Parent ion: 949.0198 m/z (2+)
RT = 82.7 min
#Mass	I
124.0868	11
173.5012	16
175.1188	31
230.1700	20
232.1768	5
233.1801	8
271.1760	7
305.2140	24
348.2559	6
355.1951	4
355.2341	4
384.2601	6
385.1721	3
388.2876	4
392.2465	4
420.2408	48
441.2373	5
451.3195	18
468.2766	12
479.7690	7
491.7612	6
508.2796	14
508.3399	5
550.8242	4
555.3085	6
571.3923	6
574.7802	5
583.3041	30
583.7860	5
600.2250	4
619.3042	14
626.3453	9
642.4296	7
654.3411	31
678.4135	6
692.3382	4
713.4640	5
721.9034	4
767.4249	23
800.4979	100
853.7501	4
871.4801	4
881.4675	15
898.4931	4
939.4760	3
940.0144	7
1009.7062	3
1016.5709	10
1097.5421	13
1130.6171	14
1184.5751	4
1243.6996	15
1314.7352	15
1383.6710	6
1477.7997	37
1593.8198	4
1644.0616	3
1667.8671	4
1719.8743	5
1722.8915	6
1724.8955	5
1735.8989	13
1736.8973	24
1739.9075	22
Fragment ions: y1 = 175.1188; y2-NH3 = 271.1760; tag ion = 305.2140; internal AGLL = 355.2341; y3-NH3 = 384.2601; a1 = 392.2465; b1 = 420.2408; a2 = 555.3085; y5 = 571.3923; b2 = 583.3041; a3 = 626.3453; y6 = 642.4296; b3 = 654.3411; y7 = 713.4640; b4 = 767.4249; y8 = 800.4979; b5 = 881.4675; y9-NH3 = 898.4931; precursor-H2O 2+ = 940.0144; y10 = 1016.5709; b7 = 1097.5421; y11 = 1130.6171; b8 = 1184.5751; y12 = 1243.6996; y13 = 1314.7352; b11 = 1383.6710; y14 = 1477.7997
Top hit: (+304.21)-DYALNTDSAAGLLIR
Est. probability: 99%
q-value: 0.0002 | Protein match: Ral GTPase-activating protein subunit beta (rCG_32194, A6JWW9) | Protein positions: 277-291 | Taxon: Rattus norvegicus | Observed mass: 1896.025 Da | Residues the ladder does not order: T6-D7

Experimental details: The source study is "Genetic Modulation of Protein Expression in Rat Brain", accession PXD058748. Sample species: Rattus norvegicus. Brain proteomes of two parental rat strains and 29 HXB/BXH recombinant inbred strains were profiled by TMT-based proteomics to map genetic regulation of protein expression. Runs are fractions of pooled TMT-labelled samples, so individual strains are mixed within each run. enzyme=trypsin. Fragment spectra were generated by HCD and measured on Orbitrap Fusion.